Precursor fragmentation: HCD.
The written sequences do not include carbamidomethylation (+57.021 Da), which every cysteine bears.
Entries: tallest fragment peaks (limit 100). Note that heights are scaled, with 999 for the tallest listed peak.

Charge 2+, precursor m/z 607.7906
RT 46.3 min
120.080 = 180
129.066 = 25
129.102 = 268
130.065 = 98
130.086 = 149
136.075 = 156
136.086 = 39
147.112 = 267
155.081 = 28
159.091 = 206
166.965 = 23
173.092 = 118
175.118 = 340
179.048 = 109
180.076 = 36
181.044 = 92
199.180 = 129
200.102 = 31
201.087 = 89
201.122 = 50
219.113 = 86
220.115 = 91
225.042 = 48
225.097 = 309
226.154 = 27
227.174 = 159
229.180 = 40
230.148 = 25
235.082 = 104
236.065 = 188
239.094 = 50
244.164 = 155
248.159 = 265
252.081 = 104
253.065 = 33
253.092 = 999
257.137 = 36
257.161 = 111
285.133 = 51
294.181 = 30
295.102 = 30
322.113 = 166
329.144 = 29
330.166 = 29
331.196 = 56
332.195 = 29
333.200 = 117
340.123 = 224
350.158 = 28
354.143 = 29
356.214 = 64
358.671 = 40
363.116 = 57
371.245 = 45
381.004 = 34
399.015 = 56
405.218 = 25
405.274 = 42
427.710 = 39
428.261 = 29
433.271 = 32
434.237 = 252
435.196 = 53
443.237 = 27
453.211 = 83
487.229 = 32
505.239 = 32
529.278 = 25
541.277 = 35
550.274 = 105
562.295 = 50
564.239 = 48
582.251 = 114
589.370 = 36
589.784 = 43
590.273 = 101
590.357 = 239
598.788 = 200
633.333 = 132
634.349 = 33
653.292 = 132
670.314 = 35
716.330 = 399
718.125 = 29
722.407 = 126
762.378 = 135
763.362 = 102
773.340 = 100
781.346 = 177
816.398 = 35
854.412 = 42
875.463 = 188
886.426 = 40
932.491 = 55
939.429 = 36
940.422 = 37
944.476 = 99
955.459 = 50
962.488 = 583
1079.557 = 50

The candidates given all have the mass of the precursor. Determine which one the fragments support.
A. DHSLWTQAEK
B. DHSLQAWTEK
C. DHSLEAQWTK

C fits best. The number of matched b and y ions is 9 for A, 9 for B and 15 for C.

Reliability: almost certain
Peak labels:
y1-H2O 129.102
y1-NH3 130.086
y1 147.112
immonium W 159.091
internal-EA-CO 173.092
internal-AQ 200.102
internal-EA 201.087
internal-SL 201.122
a2 225.097
y2-H2O 230.148
b2-H2O 235.082
y2 248.159
b2 253.092
b3-H2O 322.113
internal-EAQ 329.144
internal-SLE 330.166
b3 340.123
y3 434.237
b4-H2O 435.196
b4 453.211
internal-AQWT 487.229
y9-H2O++ 541.277
y9++ 550.274
y4 562.295
b5-H2O 564.239
b5 582.251
precursor-H2O++ 598.788
y5 633.333
b6 653.292
y6 762.378
b7 781.346
y7 875.463
y8-H2O 944.476
y8 962.488